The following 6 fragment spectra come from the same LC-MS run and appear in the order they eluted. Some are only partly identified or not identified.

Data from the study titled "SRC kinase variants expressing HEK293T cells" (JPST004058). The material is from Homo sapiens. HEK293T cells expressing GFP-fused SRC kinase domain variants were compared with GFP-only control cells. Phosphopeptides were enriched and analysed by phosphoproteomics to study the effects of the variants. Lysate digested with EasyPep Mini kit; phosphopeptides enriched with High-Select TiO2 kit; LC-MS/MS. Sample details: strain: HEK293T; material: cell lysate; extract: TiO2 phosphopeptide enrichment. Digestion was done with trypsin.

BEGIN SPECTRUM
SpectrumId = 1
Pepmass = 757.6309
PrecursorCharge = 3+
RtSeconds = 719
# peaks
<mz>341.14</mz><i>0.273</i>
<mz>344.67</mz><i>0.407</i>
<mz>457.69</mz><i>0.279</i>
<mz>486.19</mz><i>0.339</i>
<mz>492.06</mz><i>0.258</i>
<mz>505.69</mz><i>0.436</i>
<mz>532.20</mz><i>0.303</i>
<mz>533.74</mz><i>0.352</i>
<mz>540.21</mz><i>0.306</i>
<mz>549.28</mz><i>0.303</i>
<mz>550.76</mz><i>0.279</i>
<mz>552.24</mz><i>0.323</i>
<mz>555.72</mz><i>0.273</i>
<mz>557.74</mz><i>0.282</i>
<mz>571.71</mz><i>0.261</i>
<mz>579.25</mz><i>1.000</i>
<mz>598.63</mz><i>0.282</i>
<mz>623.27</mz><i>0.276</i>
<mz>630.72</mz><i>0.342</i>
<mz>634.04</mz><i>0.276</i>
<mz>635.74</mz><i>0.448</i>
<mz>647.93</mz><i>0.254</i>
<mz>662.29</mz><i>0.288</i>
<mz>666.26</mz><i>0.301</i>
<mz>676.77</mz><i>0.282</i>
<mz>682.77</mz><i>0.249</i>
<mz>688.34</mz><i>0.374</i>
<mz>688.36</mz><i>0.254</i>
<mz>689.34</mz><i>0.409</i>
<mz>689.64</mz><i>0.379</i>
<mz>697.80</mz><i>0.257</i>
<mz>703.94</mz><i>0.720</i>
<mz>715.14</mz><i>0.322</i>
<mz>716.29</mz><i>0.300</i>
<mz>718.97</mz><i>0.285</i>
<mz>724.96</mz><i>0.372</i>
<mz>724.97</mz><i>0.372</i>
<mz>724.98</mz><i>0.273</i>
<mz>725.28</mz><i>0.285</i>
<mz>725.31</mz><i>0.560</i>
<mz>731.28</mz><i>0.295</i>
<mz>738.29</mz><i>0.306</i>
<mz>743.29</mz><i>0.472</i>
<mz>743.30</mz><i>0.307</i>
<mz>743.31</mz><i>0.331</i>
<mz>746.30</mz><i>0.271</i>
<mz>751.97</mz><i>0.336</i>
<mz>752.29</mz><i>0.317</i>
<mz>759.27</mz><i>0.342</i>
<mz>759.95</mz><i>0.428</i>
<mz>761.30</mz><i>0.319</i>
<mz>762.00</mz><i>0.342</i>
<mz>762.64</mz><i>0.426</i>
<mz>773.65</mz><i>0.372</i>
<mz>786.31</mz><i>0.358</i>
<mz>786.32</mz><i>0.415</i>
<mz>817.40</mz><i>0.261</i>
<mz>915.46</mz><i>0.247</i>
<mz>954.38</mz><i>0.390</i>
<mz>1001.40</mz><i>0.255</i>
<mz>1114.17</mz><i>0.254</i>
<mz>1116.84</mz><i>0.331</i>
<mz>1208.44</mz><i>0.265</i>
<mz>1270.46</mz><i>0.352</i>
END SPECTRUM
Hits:
#1 HLDGEEDGSSDQSQAS[Phospho]GTTGGR | low, 40%
#2 HLDGEEDGSSDQSQASGT[Phospho]TGGR | very low, 35%
#3 HLDGEEDGSSDQSQASGTT[Phospho]GGR | very low, 15%
The fragments leave the site open.
Protein: Melanoma-associated antigen D2 (MAGED2, Q9UNF1); Protein positions: 182-203; Species: Homo sapiens
Peak assignments, assuming the first: parent-H3PO4+++ isotope = 725.31, b14++ = 743.29, b12++ = 635.74, y8-H3PO4++ = 344.67, y8-H3PO4 = 688.34, parent-H3PO4+++ = 724.97, y8 = 786.31, b12 = 1270.46, b5 = 552.24, y15++ = 738.29, y13++ = 666.26, y9++ = 457.69, b6++ = 341.14, b11++ = 571.71, y10 = 1001.40

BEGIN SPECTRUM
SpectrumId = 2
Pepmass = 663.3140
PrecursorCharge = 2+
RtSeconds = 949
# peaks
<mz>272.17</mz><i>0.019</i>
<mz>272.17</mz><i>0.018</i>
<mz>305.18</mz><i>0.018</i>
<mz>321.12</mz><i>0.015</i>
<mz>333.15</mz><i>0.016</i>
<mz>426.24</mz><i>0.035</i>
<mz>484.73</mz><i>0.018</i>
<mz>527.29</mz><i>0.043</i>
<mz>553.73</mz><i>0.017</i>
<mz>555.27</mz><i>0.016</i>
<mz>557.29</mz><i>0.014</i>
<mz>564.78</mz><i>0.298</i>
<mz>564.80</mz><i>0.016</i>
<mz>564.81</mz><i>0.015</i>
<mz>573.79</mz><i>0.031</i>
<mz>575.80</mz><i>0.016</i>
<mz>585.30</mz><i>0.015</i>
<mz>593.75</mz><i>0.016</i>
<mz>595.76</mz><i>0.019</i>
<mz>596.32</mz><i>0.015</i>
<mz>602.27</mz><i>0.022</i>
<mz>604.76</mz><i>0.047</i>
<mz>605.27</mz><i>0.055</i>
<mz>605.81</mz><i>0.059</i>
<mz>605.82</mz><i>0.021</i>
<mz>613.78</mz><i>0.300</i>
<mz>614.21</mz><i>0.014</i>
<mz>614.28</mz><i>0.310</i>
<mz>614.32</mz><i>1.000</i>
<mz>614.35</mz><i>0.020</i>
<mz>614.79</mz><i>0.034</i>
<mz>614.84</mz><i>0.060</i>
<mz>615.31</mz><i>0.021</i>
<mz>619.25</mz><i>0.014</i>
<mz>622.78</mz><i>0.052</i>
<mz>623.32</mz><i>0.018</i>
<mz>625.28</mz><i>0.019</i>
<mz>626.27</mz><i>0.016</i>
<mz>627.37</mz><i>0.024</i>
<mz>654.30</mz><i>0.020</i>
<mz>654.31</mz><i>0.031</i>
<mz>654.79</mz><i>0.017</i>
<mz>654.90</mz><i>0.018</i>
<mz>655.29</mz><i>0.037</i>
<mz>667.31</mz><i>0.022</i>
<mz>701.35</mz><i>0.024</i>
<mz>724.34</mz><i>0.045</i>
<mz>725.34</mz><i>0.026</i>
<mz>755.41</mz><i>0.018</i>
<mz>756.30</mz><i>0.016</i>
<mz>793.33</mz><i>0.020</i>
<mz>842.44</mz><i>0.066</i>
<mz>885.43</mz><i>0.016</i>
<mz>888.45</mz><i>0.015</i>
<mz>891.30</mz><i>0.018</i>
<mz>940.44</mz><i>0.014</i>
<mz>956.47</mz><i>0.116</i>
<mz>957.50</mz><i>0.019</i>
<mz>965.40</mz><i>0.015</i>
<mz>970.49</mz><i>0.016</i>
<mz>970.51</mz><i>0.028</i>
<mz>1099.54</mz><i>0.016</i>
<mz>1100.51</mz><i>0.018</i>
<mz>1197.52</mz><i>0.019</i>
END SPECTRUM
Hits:
#1 KEQSEVSVS[Phospho]PR | moderate, 75%
#2 KEQSEVS[Phospho]VSPR | very low, 15%
The fragments leave the site open.
Protein: Arginine/serine-rich coiled-coil protein 2 (RSRC2, Q7L4I2); Protein positions: 24-34; Species: Homo sapiens
Peak assignments, assuming the first: parent-H3PO4++ = 614.32, b9-H3PO4 = 956.47, y8-H3PO4 = 842.44, y6 = 724.34, y5-H3PO4 = 527.29, b6 = 701.35, b5 = 602.27, parent-H2O++ = 654.30, y10 = 1197.52, y5 = 625.28, y2 = 272.17, y7-H3PO4 = 755.41, parent-NH3++ = 654.79, y9-H3PO4 = 970.49, y10-H3PO4 = 1099.54

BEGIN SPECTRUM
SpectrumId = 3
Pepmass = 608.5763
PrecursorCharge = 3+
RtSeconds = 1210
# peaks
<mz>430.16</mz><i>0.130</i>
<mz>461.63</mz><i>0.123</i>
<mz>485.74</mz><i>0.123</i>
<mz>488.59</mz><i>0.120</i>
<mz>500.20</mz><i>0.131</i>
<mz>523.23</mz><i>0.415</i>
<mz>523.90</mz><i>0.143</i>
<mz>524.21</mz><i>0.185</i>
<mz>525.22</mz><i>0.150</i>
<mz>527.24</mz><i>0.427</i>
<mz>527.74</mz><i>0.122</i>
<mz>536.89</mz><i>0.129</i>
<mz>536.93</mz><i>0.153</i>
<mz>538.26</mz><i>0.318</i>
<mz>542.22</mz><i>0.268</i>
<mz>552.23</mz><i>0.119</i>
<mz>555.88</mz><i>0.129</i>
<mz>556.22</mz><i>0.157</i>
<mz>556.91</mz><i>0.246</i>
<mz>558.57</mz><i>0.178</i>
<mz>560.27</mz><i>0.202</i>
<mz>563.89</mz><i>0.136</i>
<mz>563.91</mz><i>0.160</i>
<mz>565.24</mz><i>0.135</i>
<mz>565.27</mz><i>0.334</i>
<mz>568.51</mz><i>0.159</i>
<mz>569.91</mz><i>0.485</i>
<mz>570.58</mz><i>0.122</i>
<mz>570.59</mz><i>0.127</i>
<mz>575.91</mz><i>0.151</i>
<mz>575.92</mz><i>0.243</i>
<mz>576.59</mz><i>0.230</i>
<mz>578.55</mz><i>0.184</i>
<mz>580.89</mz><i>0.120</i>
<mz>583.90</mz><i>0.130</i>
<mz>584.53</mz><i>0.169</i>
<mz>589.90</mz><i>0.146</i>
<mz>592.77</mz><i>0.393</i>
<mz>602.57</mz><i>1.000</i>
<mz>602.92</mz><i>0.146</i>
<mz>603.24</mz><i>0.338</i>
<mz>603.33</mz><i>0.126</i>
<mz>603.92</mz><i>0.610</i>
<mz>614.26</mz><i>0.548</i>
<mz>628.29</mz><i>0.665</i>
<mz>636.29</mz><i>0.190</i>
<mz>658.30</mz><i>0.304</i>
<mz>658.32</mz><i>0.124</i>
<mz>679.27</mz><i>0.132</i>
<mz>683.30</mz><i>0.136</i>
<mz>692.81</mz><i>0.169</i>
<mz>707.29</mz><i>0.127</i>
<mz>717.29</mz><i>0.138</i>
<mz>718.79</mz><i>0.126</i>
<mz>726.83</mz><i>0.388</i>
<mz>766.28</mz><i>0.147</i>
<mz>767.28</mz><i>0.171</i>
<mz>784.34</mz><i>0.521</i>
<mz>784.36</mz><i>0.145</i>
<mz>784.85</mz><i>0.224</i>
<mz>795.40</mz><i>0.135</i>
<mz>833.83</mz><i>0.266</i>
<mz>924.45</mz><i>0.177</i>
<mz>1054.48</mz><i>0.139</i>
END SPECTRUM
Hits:
#1 GTDS[Phospho]QAMEEEKPEGHV | high, 95%
Explained intensity: 33%; Protein: Peptidyl-prolyl cis-trans isomerase FKBP5 (FKBP5, Q13451); Protein positions: 442-457; Species: Homo sapiens
Peak assignments: parent-H2O+++ = 602.57, y11++ = 628.29, y14-H3PO4++ = 784.34, y9++ = 527.24, y10++ = 592.77, y13-H3PO4++ = 726.83, y5 = 538.26, b6-H3PO4 = 542.22, parent-H3PO4+++ = 575.92, y8 = 924.45, y12-H2O++ = 683.30, y7 = 795.40, y14+++ = 555.88

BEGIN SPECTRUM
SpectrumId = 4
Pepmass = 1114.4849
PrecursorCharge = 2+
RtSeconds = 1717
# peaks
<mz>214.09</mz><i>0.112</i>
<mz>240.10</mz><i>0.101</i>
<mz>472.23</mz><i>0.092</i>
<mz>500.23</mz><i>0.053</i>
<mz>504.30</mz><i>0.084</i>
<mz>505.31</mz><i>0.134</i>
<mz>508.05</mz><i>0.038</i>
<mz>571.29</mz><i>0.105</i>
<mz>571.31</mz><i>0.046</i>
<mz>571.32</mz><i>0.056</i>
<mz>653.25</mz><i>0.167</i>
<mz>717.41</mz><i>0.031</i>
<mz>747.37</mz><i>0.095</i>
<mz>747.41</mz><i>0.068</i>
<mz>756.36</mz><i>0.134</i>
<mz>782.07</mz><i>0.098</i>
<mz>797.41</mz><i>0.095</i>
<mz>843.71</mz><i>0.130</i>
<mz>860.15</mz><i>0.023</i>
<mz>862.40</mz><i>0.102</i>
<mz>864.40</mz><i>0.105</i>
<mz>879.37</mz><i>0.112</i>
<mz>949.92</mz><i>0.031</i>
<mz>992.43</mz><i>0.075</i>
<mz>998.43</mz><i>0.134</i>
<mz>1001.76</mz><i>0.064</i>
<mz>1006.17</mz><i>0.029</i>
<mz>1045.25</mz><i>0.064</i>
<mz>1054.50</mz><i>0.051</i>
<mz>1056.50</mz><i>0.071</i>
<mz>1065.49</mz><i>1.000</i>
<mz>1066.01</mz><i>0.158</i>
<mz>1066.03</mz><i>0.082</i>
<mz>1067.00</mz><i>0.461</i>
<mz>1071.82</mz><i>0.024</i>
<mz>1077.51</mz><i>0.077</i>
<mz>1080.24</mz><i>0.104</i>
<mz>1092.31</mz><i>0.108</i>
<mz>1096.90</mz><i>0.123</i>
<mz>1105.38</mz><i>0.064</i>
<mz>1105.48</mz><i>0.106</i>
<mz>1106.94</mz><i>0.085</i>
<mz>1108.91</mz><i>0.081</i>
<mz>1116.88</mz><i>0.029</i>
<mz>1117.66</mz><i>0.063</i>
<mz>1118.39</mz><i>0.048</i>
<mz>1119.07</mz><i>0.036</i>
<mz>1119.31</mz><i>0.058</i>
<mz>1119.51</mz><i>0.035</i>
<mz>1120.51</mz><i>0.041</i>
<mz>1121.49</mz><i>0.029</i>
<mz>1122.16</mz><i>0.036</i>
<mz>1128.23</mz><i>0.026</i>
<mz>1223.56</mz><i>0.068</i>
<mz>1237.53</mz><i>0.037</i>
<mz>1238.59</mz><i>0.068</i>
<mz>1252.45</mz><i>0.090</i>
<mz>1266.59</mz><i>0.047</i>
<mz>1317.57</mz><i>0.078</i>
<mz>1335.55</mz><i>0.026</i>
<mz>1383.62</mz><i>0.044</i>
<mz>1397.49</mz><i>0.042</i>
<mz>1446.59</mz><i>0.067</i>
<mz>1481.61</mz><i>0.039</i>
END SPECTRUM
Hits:
#1 TIQEVLEEQS[Phospho]EDEDREAK | high, 90%
Explained intensity: 32%; Protein: DNA ligase 1 (LIG1, P18858); Protein positions: 132-149; Species: Homo sapiens
Peak assignments: parent-H3PO4++ = 1065.49, y16-H2O++ = 998.43, parent-H2O++ = 1105.48, y7 = 862.40, y6 = 747.37, y11-H3PO4 = 1317.57, b17-H3PO4++ = 992.43, y12-H3PO4 = 1446.59, LEEQ internal = 500.23, b5 = 571.31, b12-H3PO4 = 1383.62, y11-H2O = 1397.49, b12 = 1481.61, b10 = 1237.53

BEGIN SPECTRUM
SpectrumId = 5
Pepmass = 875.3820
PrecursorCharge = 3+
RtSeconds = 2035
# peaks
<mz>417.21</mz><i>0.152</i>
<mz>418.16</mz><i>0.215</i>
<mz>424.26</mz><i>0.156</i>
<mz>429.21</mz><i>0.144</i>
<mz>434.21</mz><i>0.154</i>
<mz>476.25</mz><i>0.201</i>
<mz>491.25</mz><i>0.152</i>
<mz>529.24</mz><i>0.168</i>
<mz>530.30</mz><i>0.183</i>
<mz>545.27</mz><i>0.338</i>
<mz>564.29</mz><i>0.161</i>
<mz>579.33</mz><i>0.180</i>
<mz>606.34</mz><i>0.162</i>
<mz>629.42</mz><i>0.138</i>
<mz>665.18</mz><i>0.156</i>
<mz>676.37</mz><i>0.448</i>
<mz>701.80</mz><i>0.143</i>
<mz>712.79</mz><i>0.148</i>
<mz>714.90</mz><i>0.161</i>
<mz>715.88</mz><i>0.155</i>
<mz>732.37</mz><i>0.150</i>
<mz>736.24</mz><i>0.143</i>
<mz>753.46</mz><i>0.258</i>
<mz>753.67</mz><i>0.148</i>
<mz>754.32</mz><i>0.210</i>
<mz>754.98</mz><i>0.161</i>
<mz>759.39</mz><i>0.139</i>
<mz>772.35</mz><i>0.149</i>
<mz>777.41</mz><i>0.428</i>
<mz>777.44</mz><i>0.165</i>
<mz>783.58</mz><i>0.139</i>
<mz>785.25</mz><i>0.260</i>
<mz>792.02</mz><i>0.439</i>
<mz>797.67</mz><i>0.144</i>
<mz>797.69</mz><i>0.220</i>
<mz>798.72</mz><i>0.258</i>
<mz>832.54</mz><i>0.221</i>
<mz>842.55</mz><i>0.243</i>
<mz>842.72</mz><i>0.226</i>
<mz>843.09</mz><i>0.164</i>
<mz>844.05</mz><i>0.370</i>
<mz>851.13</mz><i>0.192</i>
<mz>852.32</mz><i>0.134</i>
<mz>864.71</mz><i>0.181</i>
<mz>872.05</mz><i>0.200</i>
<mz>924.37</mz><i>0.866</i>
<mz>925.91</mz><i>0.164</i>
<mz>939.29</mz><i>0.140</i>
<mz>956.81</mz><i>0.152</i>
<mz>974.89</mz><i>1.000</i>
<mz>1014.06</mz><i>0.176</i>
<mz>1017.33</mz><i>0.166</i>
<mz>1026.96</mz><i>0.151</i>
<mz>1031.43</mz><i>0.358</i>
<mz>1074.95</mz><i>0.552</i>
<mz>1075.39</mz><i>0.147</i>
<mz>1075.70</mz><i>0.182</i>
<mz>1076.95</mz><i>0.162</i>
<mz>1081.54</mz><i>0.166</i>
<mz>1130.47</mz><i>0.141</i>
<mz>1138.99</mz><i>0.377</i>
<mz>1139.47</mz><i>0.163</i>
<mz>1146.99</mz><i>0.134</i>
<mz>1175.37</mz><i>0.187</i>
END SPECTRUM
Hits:
#1 AYLQSITPQGY[Phospho]SDSEERESMPR | low, 55%
Peak assignments: y16++ = 974.89, y15++ = 924.37, y18++ = 1074.95, b6 = 676.37, b7 = 777.41, y19++ = 1138.99, y17++ = 1031.43, b5-H2O = 545.27, parent-H3PO4+++ = 842.72, b4 = 476.25, y19-NH3++ = 1130.47, b7-H2O = 759.39

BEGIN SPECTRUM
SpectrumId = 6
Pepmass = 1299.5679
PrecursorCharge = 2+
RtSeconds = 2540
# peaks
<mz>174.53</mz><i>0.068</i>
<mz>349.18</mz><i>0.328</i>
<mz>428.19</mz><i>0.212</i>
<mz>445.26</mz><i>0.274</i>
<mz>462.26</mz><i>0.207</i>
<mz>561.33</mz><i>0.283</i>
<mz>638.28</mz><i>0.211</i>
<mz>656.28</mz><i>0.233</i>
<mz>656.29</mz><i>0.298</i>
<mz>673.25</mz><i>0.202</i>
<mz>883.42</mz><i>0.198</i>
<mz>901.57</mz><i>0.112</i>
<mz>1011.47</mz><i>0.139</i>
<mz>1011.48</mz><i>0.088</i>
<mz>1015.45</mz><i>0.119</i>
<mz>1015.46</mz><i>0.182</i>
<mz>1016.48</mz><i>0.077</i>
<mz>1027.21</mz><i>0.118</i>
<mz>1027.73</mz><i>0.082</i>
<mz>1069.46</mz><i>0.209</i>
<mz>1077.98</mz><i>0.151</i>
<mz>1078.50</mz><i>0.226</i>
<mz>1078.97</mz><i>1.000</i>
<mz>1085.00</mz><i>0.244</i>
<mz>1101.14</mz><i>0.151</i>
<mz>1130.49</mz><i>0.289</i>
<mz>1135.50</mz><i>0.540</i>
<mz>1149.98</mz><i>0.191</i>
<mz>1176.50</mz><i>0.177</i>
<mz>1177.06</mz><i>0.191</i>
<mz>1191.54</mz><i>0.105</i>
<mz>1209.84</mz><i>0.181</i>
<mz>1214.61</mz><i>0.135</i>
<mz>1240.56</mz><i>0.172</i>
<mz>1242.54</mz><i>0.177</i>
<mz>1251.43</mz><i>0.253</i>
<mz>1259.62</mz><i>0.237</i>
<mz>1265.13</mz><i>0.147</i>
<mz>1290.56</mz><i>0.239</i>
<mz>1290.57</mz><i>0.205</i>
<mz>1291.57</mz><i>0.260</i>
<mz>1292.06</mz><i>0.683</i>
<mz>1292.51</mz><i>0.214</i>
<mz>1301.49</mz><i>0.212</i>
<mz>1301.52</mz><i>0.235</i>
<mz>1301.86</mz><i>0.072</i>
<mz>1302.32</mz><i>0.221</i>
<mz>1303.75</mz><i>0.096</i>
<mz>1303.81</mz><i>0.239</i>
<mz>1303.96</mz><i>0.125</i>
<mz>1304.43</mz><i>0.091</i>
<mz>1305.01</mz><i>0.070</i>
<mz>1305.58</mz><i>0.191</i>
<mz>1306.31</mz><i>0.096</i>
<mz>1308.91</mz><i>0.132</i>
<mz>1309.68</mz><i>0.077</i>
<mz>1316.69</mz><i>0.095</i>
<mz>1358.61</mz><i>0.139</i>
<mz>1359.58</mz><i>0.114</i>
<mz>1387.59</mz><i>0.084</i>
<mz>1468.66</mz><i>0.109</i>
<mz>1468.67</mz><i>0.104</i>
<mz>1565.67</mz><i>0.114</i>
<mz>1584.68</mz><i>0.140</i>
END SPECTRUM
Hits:
#1 TDLNPDNLQGGDDLDPNY[Phospho]VLSSR | high, 90%
Explained intensity: 25%; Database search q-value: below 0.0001; Protein: Creatine kinase B-type (CKB, P12277); Protein positions: 108-130; Species: Homo sapiens
Peak assignments: y3 = 349.18, b6 = 656.29, y9 = 1130.49, y5 = 561.33, b6-H2O = 638.28, y19-NH3++ = 1069.46, parent-H2O++ = 1290.57, b8 = 883.42, y8 = 1015.46, b12 = 1240.56, y19++ = 1077.98, y11 = 1358.61, b15-H2O = 1565.67, b14 = 1468.66, y21++ = 1191.54, b9 = 1011.48